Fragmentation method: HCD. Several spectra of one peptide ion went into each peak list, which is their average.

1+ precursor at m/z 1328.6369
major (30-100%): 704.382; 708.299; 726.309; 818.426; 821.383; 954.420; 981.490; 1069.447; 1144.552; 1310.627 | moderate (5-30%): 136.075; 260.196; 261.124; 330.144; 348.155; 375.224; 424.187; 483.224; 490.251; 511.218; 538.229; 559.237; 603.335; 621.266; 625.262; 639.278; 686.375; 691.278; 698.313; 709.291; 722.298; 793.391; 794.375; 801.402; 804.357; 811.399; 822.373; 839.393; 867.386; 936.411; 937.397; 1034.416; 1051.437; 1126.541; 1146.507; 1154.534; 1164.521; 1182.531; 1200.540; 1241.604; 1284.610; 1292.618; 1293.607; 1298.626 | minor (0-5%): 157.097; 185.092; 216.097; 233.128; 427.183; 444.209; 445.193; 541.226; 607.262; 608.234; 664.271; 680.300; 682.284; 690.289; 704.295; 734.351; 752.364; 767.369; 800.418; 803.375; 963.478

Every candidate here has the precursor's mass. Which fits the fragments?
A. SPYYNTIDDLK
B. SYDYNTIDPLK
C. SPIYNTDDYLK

The answer is A.

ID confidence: firm, 99%
Peak labels: 260.196: y2, 375.224: y3, 490.251: y4, 603.335: y5, 704.382: y6, 818.426: y7, 981.490: y8, 1144.552: y9, 1241.604: y10, 185.092: b2, 348.155: b3, 511.218: b4, 625.262: b5, 726.309: b6, 839.393: b7, 954.420: b8, 1069.447: b9, 1182.531: b10, 686.375: y6-18, 800.418: y7-18, 801.402: y7-17, 963.478: y8-18, 1126.541: y9-18, 608.234: b5-17, 708.299: b6-18, 821.383: b7-18, 822.373: b7-17, 936.411: b8-18, 937.397: b8-17, 1051.437: b9-18, 1164.521: b10-18, 157.097: a2, 483.224: a4, 698.313: a6, 811.399: a7, 1154.534: a10, 1310.627: precursor-18, 216.097: int. NT, 233.128: int. PY-28, 261.124: int. PY, 424.187: int. PYY, 444.209: int. NTID, 445.193: int. TIDD, 538.229: int. PYYN, 639.278: int. PYYNT, 752.364: int. PYYNTI, 136.075: imm Y, 709.291: b6-18 isotope